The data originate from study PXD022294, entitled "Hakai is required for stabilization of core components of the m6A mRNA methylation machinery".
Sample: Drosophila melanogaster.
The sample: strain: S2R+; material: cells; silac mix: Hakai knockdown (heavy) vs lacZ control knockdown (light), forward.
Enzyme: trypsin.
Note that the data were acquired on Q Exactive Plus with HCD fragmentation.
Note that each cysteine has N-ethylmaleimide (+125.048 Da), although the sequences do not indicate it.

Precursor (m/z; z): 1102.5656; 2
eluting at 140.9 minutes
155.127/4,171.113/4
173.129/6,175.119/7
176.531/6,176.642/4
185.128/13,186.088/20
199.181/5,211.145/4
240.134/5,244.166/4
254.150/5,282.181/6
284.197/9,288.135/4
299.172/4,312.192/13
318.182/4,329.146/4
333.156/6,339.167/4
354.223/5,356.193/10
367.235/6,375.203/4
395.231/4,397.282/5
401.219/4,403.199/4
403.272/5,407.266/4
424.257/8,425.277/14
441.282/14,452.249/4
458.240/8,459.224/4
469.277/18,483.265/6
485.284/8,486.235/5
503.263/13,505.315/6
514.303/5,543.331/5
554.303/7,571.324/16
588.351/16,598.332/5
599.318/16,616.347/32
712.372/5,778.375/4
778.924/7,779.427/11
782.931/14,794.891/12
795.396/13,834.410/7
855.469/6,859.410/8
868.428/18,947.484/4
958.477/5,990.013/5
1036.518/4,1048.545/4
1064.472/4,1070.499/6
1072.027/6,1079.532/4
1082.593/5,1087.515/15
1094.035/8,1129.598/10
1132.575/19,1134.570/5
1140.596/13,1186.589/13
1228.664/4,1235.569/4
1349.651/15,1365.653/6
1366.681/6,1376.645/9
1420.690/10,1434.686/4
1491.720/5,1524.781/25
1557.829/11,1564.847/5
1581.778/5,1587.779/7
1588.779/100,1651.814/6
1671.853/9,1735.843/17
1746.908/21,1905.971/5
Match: GQIGLFPAAYVEVM(+15.99)SAAEAQK(+8.01) (confidence 99%)
Modified residues: oxidation on M14 and a heavy SILAC label on K21; Molecular formula: C92[13C]6H154N22[15N]2O31S; Theoretical neutral mass: 2203.1075 Da; Mass error: +4.2 ppm; Matched intensity: 52%; From protein: Sorting nexin (SH3PX1, Q9NCC3); Position in protein: 47-67; Neutral mass: 2203.117 Da; Stretches of unproven order: G1-Q2, S15-A16, A19-Q20
Peak assignments: 155.127 [y1], 171.113 [int. IG], 186.088 [b2], 240.134 [int. PAA], 284.197 [int. IGL], 299.172 [b3], 318.182 [int. GLF], 329.146 [int. EAQ], 339.167 [b4-NH3], 354.223 [y3], 356.193 [b4], 403.199 [int. PAAY], 441.282 [a5], 452.249 [b5-NH3], 469.277 [b5], 483.265 [y4], 554.303 [y5], 588.351 [a6], 598.332 [b6-H2O], 599.318 [b6-NH3], 616.347 [b6], 712.372 [y7], 794.891 [y15^2], 795.396 [y15^2 13C], 855.469 [b9], 859.410 [y8], 868.428 [y16^2], 958.477 [y9], 1070.499 [y10-NH3], 1087.515 [y10], 1186.589 [y11], 1349.651 [y12], 1420.690 [y13], 1491.720 [y14], 1524.781 [y15-CH4SO], 1588.779 [y15], 1671.853 [y16-CH4SO], 1735.843 [y16]